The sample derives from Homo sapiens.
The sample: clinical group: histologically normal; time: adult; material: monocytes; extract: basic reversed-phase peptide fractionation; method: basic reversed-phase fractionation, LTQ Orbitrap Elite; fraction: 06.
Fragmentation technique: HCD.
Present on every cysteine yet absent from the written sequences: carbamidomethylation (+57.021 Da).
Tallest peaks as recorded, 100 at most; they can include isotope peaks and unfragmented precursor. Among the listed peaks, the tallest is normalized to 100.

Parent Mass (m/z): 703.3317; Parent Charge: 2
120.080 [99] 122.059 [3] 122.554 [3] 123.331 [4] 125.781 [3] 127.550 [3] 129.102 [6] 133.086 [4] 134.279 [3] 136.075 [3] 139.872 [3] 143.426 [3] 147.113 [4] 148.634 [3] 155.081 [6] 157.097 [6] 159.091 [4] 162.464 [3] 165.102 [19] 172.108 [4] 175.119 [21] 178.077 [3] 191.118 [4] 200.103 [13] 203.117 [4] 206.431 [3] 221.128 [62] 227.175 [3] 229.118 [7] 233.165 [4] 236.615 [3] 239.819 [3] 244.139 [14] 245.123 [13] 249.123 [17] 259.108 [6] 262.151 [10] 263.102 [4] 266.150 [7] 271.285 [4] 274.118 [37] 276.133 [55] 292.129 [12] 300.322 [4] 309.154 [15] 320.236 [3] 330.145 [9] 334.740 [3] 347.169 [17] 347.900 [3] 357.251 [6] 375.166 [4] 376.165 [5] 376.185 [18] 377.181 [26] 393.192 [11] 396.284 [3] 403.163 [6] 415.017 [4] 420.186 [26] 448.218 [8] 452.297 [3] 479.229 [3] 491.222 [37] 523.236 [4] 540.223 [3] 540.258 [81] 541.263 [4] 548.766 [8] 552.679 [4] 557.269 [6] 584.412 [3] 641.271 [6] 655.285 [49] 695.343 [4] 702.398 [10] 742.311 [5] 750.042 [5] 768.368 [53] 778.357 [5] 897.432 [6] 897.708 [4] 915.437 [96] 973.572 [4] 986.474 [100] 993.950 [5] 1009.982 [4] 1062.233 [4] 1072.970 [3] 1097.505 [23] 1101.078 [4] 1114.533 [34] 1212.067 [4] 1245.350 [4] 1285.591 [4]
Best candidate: (+43.01)-TFQAFIDFMSR, confident
Calculated mass: 1404.6496 Da
Error: -0.6 ppm
Fragment ions: 986.474 -> y8, 120.080 -> imm. F, 915.437 -> y7, 540.258 -> y4, 276.133 -> internal-FQ, 768.368 -> y6, 655.285 -> y5, 274.118 -> b2-H2O, 491.222 -> b4, 1114.533 -> y9, 420.186 -> b3, 1097.505 -> y9-NH3, 175.119 -> y1, 376.185 -> internal-FID, 347.169 -> internal-FQA, 244.139 -> y2-H2O, 245.123 -> y2-NH3, 200.103 -> internal-QA, 292.129 -> b2, 393.192 -> y3, 262.151 -> y2, 548.766 -> y9-H2O^2+, 229.118 -> internal-ID, 403.163 -> b3-NH3, 897.432 -> y7-H2O, 376.165 -> y3-NH3, 541.263 -> y4 13C, 523.236 -> y4-NH3, 172.108 -> internal-QA-CO, 263.102 -> internal-DF